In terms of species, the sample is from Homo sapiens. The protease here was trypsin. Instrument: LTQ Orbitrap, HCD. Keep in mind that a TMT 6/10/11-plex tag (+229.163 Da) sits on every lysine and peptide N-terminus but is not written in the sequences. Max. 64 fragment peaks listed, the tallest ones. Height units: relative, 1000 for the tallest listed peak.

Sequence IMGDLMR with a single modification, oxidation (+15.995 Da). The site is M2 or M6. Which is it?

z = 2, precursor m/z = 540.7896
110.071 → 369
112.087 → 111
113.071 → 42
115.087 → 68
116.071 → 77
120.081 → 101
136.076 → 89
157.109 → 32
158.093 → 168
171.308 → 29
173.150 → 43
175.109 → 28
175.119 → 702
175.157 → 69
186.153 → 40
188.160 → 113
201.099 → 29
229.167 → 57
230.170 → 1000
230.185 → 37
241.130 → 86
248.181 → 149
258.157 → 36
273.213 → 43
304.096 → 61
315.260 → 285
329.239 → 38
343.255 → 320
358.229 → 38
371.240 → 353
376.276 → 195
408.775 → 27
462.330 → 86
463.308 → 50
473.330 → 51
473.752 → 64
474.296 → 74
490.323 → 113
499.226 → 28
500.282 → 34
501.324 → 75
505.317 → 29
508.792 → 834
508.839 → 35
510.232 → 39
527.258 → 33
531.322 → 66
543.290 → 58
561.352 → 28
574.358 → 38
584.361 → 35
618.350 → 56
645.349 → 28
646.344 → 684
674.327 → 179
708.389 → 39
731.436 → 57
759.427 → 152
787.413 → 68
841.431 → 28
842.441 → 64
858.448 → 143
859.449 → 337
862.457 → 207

M6 is the site: IMGDLM[+15.9949]R. When tested against b2 at 474.296, b4 at 646.344 and b5 at 759.427, the placement at M6 holds and the placement at M2 does not.

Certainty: high
Identified fragments: immonium R-NH3 = 112.087 | y1-H2O = 157.109 | y1-NH3 = 158.093 | y1 = 175.119 | tag ion = 230.170 | y2-CH4SO = 258.157 | MGD internal = 304.096 | a1 = 315.260 | b1 = 343.255 | y3-CH4SO = 371.240 | b2 = 474.296 | precursor-CH4SO²⁺ = 508.792 | b3 = 531.322 | y5-CH4SO = 543.290 | a4 = 618.350 | b4 = 646.344 | y6-CH4SO = 674.327 | a5 = 731.436 | b5 = 759.427